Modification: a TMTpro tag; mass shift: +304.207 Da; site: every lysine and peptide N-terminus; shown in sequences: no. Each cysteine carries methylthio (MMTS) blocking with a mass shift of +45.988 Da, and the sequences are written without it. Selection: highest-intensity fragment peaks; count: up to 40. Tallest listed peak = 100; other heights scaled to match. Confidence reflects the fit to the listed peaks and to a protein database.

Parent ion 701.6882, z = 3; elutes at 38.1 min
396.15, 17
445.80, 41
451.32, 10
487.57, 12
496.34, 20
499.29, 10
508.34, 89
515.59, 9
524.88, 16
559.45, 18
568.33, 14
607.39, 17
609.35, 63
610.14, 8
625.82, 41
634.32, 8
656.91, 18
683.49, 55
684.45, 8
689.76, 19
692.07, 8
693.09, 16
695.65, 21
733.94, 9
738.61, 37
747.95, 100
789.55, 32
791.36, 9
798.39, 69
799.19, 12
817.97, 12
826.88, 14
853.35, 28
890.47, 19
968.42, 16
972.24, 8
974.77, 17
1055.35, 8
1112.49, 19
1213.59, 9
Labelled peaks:
mz,ion
451.32,y1 +K
508.34,y2 +G
609.35,y3 +T
853.35,y5 +DE
968.42,y6 +D
1055.35,y7 +S
1112.49,y8 +G
1213.59,y9 +T
607.39,y9^2
656.91,y10^2 +V
499.29,b2 +GH
791.36,b4 +YE
396.15,b4^2
890.47,b5 +V
445.80,b5^2
496.34,b6^2 +T
524.88,b7^2 +G
568.33,b8^2 +S
625.82,b9^2 +D
683.49,b10^2 +D
747.95,b11^2 +E
798.39,b12^2 +T
826.88,b13^2 +G
559.45,b8-H2O^2
789.55,b12-H2O^2
817.97,b13-H2O^2
634.32,a3
695.65,precursor-H2O^3
Possible identities:
  GHYEVTGSDDETGK, firm, 99%
PTMs: only the fixed ones
Chemical formula: C77[13C]14H141N19[15N]4O33
Calculated mass: 2102.0413 Da
Precursor error: +0.7 ppm
Matched intensity: 83%
Cleavages seen: 11 of 13
Source protein: Neuroblast differentiation-associated protein AHNAK (AHNAK, Q09666)
Location: 5834-5847
Organism: Homo sapiens
Neutral mass: 2102.043 Da
Stretches of unproven order: G1-H2, Y3-E4

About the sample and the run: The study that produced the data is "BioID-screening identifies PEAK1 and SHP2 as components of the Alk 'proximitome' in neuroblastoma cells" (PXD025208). The sample was prepared from Homo sapiens. Conditions of this sample: strain: neuroblastoma cell line expressing inducible ALK-BirA*; material: cells; extract: streptavidin pull-down of biotinylated proteins. Digest: trypsin. For these measurements the instrument was Orbitrap Fusion Lumos and fragmentation was done by CID. Expect fragment mass errors of up to 0.5 m/z.